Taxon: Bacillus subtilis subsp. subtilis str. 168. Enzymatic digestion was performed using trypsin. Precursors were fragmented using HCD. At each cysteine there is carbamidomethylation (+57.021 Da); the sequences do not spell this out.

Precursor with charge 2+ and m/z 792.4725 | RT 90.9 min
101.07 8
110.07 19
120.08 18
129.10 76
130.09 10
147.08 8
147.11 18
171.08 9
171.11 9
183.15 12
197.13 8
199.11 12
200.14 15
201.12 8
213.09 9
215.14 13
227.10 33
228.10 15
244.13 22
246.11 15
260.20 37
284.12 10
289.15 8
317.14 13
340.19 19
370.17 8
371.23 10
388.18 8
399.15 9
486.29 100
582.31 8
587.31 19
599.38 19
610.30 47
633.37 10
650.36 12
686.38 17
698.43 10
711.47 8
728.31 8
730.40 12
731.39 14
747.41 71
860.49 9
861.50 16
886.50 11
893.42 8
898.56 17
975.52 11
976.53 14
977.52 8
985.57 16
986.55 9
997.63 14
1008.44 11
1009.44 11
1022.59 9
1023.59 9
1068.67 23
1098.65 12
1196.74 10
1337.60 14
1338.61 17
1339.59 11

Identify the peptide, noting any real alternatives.
  STGAAKAVSLVLPELK	99%

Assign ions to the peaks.
147.11 = y1 | 260.20 = y2 | 486.29 = y4 | 599.38 = y5 | 698.43 = y6 | 898.56 = y8 | 997.63 = y9 | 1068.67 = y10 | 1196.74 = y11 | 246.11 = b3 | 317.14 = b4 | 388.18 = b5 | 587.31 = b7 | 686.38 = b8 | 886.50 = b10 | 985.57 = b11 | 1098.65 = b12 | 129.10 = y1-H2O | 130.09 = y1-NH3 | 371.23 = y3-H2O | 171.08 = b2-H2O | 228.10 = b3-H2O | 370.17 = b5-H2O | 289.15 = a4 | 340.19 = int(LPE)

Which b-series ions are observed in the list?
b3, b4, b5, b7, b8, b10, b11 and b12.